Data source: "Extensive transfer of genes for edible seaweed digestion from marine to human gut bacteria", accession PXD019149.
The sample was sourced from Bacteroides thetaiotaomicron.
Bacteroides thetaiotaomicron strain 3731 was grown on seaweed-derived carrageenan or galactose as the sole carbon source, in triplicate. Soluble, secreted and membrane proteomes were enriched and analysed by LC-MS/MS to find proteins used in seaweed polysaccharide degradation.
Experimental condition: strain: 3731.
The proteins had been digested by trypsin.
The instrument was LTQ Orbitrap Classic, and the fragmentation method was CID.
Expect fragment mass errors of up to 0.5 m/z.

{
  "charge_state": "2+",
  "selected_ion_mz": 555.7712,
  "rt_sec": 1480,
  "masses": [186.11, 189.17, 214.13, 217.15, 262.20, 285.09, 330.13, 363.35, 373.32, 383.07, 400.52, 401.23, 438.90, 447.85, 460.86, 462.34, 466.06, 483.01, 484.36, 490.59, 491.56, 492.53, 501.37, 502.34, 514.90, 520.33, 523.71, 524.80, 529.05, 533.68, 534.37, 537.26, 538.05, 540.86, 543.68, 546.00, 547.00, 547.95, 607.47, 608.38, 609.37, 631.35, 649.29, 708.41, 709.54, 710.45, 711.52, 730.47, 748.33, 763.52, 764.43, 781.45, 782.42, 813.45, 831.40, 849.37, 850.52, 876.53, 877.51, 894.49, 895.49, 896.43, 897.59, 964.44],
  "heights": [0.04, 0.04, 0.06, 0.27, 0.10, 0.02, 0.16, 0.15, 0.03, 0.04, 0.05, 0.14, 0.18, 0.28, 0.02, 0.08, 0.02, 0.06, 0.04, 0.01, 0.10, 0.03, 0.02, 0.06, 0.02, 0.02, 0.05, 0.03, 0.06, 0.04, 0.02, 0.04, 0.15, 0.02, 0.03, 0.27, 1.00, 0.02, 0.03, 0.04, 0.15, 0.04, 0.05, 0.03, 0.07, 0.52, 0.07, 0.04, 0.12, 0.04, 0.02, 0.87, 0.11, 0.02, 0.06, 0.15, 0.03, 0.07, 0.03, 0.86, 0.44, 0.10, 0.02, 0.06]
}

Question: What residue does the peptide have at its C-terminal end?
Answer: Lysine, K.

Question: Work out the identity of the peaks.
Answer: 262.20 = y(2) +DK | 363.35 = y(3) +T | 462.34 = y(4) +V | 609.37 = y(5) +M[Oxidation] | 710.45 = y(6) +T | 781.45 = y(7) +A | 894.49 = y(8) +I | 447.85 = y(8)(2+) | 217.15 = b(2) +SE | 330.13 = b(3) +I | 401.23 = b(4) +A | 502.34 = b(5) +T | 649.29 = b(6) +M[Oxidation] | 748.33 = b(7) +V | 849.37 = b(8) +T | 964.44 = b(9) +D | 763.52 = y(7)-H2O | 876.53 = y(8)-H2O | 438.90 = y(8)-H2O(2+) | 484.36 = b(5)-H2O | 631.35 = b(6)-H2O | 730.47 = b(7)-H2O | 831.40 = b(8)-H2O | 189.17 = a(2) | 373.32 = a(4) | 547.00 = precursor-H2O(2+) | 711.52 = y(6) 13C | 782.42 = y(7) 13C | 850.52 = b(8) 13C | 895.49 = y(8) 13C

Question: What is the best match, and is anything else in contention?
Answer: SEIATM[Oxidation]VTDK, 0.99

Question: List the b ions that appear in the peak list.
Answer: b2, b3, b4, b5, b6, b7, b8 and b9.

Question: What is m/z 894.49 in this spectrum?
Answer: The peak at m/z 894.49 comes from y(8), that is, the last 8 residues (IATMVTDK), charge 1+.

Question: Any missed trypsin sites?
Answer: It has none.